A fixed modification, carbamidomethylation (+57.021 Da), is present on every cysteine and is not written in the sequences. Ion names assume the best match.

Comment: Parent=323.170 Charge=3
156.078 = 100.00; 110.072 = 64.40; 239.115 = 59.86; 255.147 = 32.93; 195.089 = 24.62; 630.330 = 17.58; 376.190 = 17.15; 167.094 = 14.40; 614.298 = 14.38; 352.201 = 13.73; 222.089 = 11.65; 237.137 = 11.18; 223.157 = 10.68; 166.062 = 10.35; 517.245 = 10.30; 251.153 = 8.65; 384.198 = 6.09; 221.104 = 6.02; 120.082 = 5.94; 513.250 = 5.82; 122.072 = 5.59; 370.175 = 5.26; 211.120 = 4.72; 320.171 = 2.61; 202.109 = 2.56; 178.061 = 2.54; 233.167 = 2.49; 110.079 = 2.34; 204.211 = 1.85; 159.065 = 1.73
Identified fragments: 156.078 -> y1 +H, 255.147 -> y2 +V, 370.175 -> y3 +D, 517.245 -> y4 +F, 630.330 -> y5 +L, 384.198 -> y6^2 +H, 237.137 -> y2-18, 320.171 -> b3-18, 211.120 -> internal TH-28, 221.104 -> internal TH-18, 223.157 -> internal HL-28, 239.115 -> internal TH, 251.153 -> internal HL, 352.201 -> internal THL, 376.190 -> internal LFD, 513.250 -> internal HLFD, 110.072 -> imm. H, 120.082 -> imm. F
Proposed peptide: VTHLFDVH
ID confidence: highly likely, 90%
Mods: none
Elemental formula: C45H66N12O12
Bonds covered: 6 of 7
Precursor neutral mass: 966.488 Da

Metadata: Origin (species): Homo sapiens. Spectra were acquired by HCD fragmentation.